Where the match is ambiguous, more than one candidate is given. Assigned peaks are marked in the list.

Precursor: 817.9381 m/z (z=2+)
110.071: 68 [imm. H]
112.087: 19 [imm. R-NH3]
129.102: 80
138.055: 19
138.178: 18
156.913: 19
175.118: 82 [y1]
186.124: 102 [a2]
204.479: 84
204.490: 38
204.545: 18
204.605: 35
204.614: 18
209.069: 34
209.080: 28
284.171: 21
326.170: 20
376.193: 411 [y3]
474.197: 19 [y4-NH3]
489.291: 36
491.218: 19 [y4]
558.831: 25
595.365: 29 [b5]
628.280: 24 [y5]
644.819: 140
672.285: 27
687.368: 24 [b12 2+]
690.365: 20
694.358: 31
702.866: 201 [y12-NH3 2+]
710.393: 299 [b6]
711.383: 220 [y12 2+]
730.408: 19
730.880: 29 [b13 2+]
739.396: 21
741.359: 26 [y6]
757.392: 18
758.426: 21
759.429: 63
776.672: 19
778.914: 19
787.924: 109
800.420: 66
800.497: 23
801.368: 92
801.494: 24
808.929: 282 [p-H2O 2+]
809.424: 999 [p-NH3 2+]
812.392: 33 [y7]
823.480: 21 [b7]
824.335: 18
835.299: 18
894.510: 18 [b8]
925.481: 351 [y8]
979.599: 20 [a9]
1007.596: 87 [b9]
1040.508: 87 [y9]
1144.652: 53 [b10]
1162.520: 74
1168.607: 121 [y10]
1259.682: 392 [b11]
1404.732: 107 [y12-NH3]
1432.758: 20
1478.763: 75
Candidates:
* NVPRKDLAIHDNSR (secure)
Modified residues: none
Molecular formula: C68H115N25O22
Theoretical neutral mass: 1633.8649 Da
Precursor error: -2.0 ppm
Bonds covered: 11 of 13
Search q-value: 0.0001
Protein match: Protein unc-45 homolog B (UNC45B, Q8IWX7)
Position in protein: 306-319
Taxon: Homo sapiens
Observed mass: 1633.862 Da
Order not shown by the fragments: N1-V2, P3-R4

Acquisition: Source species: Homo sapiens. Conditions of this sample: material: right atrium biopsy; clinical group: mitral valve regurgitation; fraction: 3. Proteins were digested with trypsin. The instrument in this experiment was Q Exactive; ions were fragmented by HCD.